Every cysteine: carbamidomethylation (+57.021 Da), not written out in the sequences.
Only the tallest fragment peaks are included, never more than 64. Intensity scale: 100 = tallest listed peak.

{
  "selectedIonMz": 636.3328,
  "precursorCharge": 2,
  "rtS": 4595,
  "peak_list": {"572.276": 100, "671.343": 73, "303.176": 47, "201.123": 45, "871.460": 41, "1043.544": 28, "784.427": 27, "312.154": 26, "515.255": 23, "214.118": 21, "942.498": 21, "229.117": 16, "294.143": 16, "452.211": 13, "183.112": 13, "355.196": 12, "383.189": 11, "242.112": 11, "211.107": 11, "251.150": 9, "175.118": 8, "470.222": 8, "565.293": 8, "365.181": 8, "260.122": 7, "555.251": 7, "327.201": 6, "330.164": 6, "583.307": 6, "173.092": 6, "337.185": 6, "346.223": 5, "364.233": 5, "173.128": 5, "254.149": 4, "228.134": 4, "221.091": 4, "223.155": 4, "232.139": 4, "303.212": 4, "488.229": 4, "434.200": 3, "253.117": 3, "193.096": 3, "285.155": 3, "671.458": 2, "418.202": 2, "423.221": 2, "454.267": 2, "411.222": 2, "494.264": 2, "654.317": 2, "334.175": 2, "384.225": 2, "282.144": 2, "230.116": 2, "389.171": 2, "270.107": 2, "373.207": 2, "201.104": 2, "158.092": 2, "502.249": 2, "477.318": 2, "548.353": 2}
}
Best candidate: EVTASLVGPDAGR - 99%
Molecular formula: C53H90N16O20
Mass error: -0.5 ppm
Bond coverage: 11 of 12
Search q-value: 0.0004
Annotated peaks:
158.092: y1-NH3
173.092: internal TA
175.118: y1
201.123: a2
211.107: b2-H2O
229.117: b2
232.139: y2
242.112: internal TAS-H2O
254.149: internal VGP
260.122: internal TAS
270.107: internal GPD
303.176: y3
312.154: b3-H2O
330.164: b3
373.207: internal TASL
383.189: b4-H2O
418.202: y4
470.222: b5-H2O
488.229: b5
515.255: y5
555.251: y6-NH3
572.276: y6
583.307: b6-H2O
654.317: y7-NH3
671.343: y7
784.427: y8
871.460: y9
942.498: y10
1043.544: y11

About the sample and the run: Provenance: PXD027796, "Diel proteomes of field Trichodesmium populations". Field populations of the nitrogen-fixing cyanobacterium Trichodesmium were sampled over a diel cycle in the subtropical Atlantic to follow day-night oscillations of the proteome. Colonies were collected in biological triplicate at several time points, and the study asks how photosynthesis and nitrogen fixation can occur together during the day. Hand-picked colonies rinsed in filtered seawater, collected on 0.2 µm filters and flash frozen; SDS protein extraction, tube-gel trypsin digestion; 4 h C18 nanoLC gradient on a Q Exactive HF, MS1 m/z 380-1280, data-dependent acquisition. Sample conditions: organism: Trichodesmium; material: colonies of mixed morphology; setting: open ocean surface, subtropical Atlantic; extract: SDS protein extract, tryptic digest. Protein cleavage by trypsin. Instrument for these spectra: Q Exactive HF.